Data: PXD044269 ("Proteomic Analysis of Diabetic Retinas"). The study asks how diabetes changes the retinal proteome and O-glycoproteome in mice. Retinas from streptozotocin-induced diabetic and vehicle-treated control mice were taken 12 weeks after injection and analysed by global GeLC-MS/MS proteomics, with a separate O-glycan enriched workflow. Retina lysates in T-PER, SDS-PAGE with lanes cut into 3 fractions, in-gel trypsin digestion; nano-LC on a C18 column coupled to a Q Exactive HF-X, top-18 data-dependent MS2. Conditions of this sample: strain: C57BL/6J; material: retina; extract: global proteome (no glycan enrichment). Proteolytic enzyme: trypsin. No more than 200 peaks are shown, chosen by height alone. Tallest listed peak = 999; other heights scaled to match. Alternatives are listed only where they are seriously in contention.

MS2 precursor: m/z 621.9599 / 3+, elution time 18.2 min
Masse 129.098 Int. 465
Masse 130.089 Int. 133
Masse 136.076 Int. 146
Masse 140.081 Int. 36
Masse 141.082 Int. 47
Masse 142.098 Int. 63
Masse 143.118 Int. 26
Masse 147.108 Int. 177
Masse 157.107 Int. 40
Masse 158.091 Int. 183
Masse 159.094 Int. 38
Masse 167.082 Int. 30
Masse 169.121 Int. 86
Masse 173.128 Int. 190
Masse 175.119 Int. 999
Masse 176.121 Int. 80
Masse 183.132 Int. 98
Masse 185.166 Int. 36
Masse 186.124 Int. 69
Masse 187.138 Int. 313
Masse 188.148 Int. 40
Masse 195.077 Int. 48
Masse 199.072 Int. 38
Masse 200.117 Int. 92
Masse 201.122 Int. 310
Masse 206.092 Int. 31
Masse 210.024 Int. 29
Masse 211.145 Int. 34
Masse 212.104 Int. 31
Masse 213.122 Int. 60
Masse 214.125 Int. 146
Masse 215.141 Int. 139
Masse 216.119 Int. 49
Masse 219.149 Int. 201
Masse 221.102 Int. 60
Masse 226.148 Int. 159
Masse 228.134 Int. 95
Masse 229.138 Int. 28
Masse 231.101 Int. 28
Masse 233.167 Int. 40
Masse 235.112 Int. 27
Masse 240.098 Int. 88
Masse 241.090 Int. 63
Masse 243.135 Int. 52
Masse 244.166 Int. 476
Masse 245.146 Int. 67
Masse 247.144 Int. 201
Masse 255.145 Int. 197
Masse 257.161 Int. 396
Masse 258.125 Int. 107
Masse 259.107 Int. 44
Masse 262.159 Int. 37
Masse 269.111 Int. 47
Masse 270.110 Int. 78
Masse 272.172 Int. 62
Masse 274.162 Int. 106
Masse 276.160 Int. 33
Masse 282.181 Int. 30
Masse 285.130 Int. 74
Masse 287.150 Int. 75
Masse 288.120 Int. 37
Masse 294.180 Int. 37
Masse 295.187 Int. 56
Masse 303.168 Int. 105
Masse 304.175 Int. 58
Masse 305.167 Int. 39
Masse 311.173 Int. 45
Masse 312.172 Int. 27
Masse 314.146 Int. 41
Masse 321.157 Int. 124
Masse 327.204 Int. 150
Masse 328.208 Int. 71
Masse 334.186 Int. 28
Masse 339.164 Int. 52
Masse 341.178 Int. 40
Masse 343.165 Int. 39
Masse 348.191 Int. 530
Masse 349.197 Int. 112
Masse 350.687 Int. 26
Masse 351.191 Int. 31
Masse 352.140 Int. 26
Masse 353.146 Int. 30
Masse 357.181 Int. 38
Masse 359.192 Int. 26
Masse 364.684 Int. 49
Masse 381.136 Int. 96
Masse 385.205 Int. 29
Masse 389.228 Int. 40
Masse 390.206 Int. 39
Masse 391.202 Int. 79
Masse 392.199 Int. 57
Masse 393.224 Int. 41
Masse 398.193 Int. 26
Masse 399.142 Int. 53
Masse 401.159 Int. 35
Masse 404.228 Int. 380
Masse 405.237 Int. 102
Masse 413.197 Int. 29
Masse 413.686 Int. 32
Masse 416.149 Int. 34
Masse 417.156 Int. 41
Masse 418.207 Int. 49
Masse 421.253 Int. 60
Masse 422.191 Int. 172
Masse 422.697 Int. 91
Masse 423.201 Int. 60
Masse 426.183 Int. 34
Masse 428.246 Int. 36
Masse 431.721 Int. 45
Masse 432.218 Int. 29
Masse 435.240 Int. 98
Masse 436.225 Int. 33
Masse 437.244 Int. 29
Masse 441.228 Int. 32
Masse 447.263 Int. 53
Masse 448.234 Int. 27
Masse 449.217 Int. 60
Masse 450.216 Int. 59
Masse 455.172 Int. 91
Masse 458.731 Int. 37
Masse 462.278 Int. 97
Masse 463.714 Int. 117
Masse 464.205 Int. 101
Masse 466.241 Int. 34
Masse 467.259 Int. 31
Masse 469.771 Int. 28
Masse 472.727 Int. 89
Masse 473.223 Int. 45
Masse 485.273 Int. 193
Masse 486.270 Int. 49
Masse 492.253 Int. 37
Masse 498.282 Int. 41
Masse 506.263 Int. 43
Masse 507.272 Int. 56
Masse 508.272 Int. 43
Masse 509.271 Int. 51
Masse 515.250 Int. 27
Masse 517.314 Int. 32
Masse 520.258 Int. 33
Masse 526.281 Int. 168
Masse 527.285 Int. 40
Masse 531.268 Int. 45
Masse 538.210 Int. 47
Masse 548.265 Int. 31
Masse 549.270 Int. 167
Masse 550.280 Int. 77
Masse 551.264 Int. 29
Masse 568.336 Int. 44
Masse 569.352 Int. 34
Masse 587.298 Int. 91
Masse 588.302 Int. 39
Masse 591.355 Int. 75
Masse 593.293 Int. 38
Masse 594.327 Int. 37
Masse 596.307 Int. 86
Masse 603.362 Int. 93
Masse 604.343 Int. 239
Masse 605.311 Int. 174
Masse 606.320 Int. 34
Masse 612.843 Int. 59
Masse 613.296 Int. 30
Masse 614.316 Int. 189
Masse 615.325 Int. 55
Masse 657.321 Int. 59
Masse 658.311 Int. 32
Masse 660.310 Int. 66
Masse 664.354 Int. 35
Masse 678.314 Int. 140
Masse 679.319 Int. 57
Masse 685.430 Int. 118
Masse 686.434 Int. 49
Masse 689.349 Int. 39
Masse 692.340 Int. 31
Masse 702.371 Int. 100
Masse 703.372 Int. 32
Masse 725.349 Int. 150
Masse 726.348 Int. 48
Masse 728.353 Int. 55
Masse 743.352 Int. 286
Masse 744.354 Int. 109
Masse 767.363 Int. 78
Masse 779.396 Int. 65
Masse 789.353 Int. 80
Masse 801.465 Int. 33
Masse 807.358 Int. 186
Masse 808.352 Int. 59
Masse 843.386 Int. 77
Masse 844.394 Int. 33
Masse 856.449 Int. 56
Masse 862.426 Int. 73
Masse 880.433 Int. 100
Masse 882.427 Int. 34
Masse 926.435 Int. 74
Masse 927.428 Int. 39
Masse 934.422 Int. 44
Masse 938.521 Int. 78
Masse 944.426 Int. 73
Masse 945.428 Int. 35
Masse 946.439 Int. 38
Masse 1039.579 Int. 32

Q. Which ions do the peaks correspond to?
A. 244.166 -> y2+; 743.352 -> y7-CH4SO+; 485.273 -> y5-CH4SO+; 614.316 -> y6-CH4SO+; 807.358 -> y7+; 422.191 -> b7++; 526.281 -> b4+; 549.270 -> y5+; 327.204 -> y3-CH4SO+; 678.314 -> y6+; 130.089 -> y1-NH3+; 463.714 -> b8-H2O++; 744.354 -> y7-CH4SO+ isotope; 464.205 -> b8-NH3++; 880.433 -> b8-CH4SO+; 422.697 -> b7++ isotope; 472.727 -> b8++; 789.353 -> y7-H2O+; 391.202 -> y3+; 843.386 -> b7+; 944.426 -> b8+; 328.208 -> y3-CH4SO+ isotope; 660.310 -> y6-H2O+; 423.201 -> b7++ 2nd isotope; 657.321 -> b5+; 679.319 -> y6+ isotope; 615.325 -> y6-CH4SO+ isotope; 728.353 -> b6+; 364.684 -> b6++; 527.285 -> b4+ isotope; 946.439 -> b8+ 2nd isotope; 492.253 -> y4+; 945.428 -> b8+ isotope; 844.394 -> b7+ isotope; 520.258 -> b9-H2O++; 658.311 -> b11++; 413.686 -> b7-NH3++; 413.197 -> b7-H2O++

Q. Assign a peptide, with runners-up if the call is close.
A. KLM[+15.9949]HMADTIEEGTM[+15.9949]PK (95%)

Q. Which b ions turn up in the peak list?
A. b4, b5, b6, b7, b8 and b11.

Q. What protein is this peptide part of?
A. Guanine nucleotide-binding protein G(t) subunit alpha-1 (Gnat1, P20612), residues 102 to 117.

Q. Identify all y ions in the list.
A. y2, y3, y4, y5, y6 and y7.